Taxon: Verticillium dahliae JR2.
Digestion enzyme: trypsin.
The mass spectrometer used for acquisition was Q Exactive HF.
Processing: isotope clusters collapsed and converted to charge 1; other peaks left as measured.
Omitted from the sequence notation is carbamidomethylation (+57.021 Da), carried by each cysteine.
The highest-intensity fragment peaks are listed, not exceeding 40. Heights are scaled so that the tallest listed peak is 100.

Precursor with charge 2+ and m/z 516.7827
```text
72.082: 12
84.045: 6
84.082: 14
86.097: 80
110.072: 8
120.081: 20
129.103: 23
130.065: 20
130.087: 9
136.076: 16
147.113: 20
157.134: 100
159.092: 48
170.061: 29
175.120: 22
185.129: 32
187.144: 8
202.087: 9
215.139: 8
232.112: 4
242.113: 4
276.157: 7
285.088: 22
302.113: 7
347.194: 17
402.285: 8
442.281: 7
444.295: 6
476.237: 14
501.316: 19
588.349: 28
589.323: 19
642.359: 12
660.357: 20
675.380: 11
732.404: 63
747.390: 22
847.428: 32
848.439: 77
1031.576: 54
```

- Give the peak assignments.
    147.11 y1 +K
  276.16 y2 +E
  347.19 y3 +A
  476.24 y4 +E
  589.32 y5 +L
  660.36 y6 +A
  747.39 y7 +S
  848.44 y8 +T
  185.13 b2 +AI
  129.10 y1-H2O
  130.09 y1-NH3
  157.13 a2
  187.14 int IT-CO
  215.14 int IT
  84.05 imm. E-H2O
  84.08 imm. K-NH3
  86.10 imm. L/I

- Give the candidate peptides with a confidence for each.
  AITSALEAEK
Certainty: almost certain

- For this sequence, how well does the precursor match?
  A theoretical m/z of 516.7822 puts the error at +0.9 ppm.

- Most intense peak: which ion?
  The peak at m/z 157.134 is the ion a2, which here means the first 2 residues (AI), charge 1+, minus CO.

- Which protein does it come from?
  Vacuolar protein sorting-associated protein 1 (BJF96_g1301, A0A2J8E7X3), residues 391 to 400.

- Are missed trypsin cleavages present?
  Missed sites: 0.